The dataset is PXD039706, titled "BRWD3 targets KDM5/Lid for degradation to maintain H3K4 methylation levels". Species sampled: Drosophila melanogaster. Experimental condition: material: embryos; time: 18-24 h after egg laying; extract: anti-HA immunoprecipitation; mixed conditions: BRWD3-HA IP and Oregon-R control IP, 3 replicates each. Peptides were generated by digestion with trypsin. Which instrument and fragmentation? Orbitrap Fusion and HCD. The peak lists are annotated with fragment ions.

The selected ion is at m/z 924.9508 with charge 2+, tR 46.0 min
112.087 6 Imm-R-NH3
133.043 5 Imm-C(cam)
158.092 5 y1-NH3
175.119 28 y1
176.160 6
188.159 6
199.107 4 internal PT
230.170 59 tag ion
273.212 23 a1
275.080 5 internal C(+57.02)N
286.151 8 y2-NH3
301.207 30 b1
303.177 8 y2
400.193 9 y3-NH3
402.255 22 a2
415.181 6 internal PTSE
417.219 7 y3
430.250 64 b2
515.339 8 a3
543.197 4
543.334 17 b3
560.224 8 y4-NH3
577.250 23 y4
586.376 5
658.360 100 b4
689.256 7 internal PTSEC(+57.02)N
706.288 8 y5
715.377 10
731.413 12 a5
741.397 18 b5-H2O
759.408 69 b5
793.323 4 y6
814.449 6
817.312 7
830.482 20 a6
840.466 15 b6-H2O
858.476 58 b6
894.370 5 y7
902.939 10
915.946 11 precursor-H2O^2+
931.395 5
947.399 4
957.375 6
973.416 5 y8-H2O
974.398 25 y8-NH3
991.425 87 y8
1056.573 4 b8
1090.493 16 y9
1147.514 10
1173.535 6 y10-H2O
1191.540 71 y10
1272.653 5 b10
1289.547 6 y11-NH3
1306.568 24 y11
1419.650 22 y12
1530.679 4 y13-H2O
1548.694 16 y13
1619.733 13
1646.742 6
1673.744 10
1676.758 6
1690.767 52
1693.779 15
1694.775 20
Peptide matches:
#1 (+229.16)-AELDTVPTSEC(+57.02)NQR [99%]
Modifications: a TMT 6/10/11-plex tag on the N-terminus and carbamidomethylation on C11
Elemental formula: C72[13C]4H126N21[15N]O29S
Calculated mass: 1847.8886 Da
Explained intensity: 83%
Bonds covered: 13 of 13
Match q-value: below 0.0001
Protein's organism: Drosophila melanogaster
Observed mass: 1847.887 Da